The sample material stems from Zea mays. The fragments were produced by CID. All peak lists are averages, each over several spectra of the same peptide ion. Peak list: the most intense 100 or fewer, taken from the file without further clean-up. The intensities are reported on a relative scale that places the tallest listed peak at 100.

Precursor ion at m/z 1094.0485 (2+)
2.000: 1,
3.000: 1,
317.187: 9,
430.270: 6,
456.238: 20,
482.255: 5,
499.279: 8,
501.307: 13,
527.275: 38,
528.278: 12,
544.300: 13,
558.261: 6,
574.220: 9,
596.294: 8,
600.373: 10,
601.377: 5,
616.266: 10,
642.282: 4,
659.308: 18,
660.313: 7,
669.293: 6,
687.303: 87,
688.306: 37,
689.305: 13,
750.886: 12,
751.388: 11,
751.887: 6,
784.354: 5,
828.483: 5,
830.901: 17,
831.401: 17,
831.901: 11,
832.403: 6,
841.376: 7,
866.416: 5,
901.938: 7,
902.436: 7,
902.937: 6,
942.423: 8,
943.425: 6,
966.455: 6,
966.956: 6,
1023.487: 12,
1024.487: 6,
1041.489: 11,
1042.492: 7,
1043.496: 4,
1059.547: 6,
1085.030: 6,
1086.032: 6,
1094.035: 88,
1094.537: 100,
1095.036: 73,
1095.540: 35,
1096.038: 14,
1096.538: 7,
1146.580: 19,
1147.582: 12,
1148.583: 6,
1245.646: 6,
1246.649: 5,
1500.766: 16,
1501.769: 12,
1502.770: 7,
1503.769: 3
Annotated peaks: 317.19 y3, 430.27 y4, 456.24 b5, 499.28 a6, 501.31 y5, 527.28 b6, 528.28 b6 M+1, 600.37 y6, 601.38 y6 M+1, 659.31 a7, 660.31 a7 M+1, 669.29 b7-H2O, 687.30 b7, 688.31 b7 M+1, 689.31 b7 M+2, 750.89 y15 2+, 751.39 y15 2+ M+1, 751.89 y15 2+ M+2, 784.35 b8, 828.48 y8, 830.90 y16 2+, 831.40 y16 2+ M+1, 831.90 y16 2+ M+2, 832.40 y16 2+ M+3, 841.38 b9, 866.42 y17 2+, 901.94 y18 2+, 902.44 y18 2+ M+1, 902.94 y18 2+ M+2, 942.42 b10, 943.43 b10 M+1, 966.46 y19 2+, 966.96 y19 2+ M+1, 1023.49 b11-H2O, 1024.49 b11-H2O M+1, 1041.49 b11, 1042.49 b11 M+1, 1043.50 b11 M+2, 1059.55 y10, 1085.03 p-H2O 2+, 1094.04 p 2+, 1094.54 p 2+ M+1, 1095.04 p 2+ M+2, 1095.54 p 2+ M+3, 1146.58 y11, 1147.58 y11 M+1, 1148.58 y11 M+2, 1245.65 y12, 1246.65 y12 M+1, 1500.77 y15, 1501.77 y15 M+1, 1502.77 y15 M+2, 1503.77 y15 M+3
Sequence: AALEAAC(+57.02)PGTVSC(+57.02)ADIVALAAR (0.99)
Monoisotopic mass: 2186.0824 Da
Order not fixed by the main ion series: A1-L3, C13-A14, D15-I16, A20-R22